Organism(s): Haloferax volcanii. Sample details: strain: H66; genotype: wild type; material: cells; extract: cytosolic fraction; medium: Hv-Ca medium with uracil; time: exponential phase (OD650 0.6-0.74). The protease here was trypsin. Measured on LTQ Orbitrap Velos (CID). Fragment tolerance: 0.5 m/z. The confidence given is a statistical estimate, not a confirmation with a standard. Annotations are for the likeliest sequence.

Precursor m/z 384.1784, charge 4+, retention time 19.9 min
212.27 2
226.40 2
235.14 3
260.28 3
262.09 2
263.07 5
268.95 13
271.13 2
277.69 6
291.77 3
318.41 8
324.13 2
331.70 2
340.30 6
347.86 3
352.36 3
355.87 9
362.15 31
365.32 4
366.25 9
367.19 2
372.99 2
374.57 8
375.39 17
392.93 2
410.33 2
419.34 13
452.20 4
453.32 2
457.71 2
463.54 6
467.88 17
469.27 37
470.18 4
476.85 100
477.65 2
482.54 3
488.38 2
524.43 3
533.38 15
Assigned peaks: 362.15 y6++, 419.34 y7++ +D, 476.85 y8++ +D, 533.38 y9++ +L, 355.87 y9+++, 469.27 b5, 366.25 y3-NH3, 467.88 y8-H2O++, 367.19 y3-NH3 isotope, 470.18 b5 isotope
Peptide candidates:
1. AGPNELDDSDHHVK: 99%
PTMs: none
Matched intensity: 66%
Backbone bonds with an ion: 4 of 13
Source protein: HGPRTase-like protein 1 (HVO_1072, D4GVR1)
Protein's organism: Haloferax volcanii
Precursor neutral mass: 1532.684 Da